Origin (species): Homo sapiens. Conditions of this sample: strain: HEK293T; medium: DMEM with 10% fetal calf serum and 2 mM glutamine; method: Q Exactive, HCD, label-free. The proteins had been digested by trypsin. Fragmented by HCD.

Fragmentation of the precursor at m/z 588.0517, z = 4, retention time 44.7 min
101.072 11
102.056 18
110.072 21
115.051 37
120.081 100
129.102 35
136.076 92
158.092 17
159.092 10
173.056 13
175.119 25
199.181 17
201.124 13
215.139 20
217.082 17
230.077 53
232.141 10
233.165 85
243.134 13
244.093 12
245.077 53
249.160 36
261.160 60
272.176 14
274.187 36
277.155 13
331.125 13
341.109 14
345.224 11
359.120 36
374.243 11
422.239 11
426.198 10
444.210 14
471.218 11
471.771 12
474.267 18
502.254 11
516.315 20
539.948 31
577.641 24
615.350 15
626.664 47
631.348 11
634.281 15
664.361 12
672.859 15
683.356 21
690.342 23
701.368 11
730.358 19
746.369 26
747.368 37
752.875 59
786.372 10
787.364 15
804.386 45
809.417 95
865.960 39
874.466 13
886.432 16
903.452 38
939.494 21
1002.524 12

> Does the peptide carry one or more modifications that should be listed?
Modified: yes (carbamidomethylation on C9).

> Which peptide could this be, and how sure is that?
1. GGDEIFLLC(cam)DKVQKDDIEVR [secure]

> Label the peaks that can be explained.
120.081 = imm(F); 809.417 = y13²⁺; 233.165 = int. IF-CO; 261.160 = int. IF; 752.875 = y12²⁺; 245.077 = int. DE; 230.077 = b3; 626.664 = y15³⁺; 865.960 = y14²⁺; 115.051 = b2; 359.120 = b4; 274.187 = y2; 539.948 = y13³⁺; 746.369 = y6; 175.119 = y1; 577.641 = y14³⁺; 939.494 = y15²⁺; 516.315 = y4; 215.139 = int. EI-CO; 102.056 = imm(E); 217.082 = int. DE-CO; 158.092 = y1-NH3; 672.859 = y11²⁺; 615.350 = y10²⁺; 341.109 = b4-H2O; 173.056 = int. GD; 874.466 = y7; 331.125 = a4; 243.134 = int. EI; 664.361 = y16³⁺; 1002.524 = y8; 502.254 = y12³⁺; 101.072 = imm(Q); 631.348 = y5; 374.243 = int. IFL

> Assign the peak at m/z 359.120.
The signal at m/z 359.120 corresponds to b4, namely the first 4 residues (GGDE), charge 1+.